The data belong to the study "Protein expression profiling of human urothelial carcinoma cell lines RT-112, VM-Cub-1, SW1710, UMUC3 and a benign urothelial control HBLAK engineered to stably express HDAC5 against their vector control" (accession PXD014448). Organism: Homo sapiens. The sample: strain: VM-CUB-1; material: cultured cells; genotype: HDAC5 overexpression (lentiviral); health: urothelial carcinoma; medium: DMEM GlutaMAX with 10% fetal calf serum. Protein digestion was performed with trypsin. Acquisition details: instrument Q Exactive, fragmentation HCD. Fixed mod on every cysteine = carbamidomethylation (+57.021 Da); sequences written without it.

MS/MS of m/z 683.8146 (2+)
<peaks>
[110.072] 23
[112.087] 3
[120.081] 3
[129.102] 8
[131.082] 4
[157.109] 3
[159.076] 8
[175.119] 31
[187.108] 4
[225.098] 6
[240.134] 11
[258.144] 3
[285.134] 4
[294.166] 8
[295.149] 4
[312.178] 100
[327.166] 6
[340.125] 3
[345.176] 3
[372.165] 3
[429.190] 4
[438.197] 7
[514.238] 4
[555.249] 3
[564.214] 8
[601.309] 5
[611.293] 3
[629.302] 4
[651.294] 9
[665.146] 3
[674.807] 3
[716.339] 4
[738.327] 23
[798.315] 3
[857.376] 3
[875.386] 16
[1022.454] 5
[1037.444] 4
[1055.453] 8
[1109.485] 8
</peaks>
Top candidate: GTVSFHSHSDHR
P(correct): 99%
PTMs: none | Calculated mass: 1365.6174 Da | Intensity explained: 94% | Bonds covered: 9 of 11 | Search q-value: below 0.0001 | Protein match: Cold shock domain-containing protein E1 (CSDE1, O75534) | Position in protein: 416-427 | Taxon: Homo sapiens | Observed mass: 1365.615 Da | Residues whose order the peaks leave open: G1-T2, S9-D10
Assignments: 110.072 imm H, 112.087 imm R-17, 120.081 imm F, 131.082 a2, 157.109 y1-18, 159.076 b2, 175.119 y1, 187.108 int(VS), 225.098 int(HS), 240.134 b3-18, 258.144 b3, 285.134 int(FH), 294.166 y2-18, 295.149 y2-17, 312.178 y2, 327.166 b4-18, 340.125 int(HSD), 345.176 b4, 372.165 int(SFH), 429.190 y7-18^2, 438.197 y7^2, 514.238 y4, 555.249 y9^2, 601.309 a6, 611.293 b6-18, 629.302 b6, 651.294 y5, 674.807 p-18^2, 716.339 b7, 738.327 y6, 857.376 y7-18, 875.386 y7, 1022.454 y8, 1037.444 b10-18, 1055.453 b10, 1109.485 y9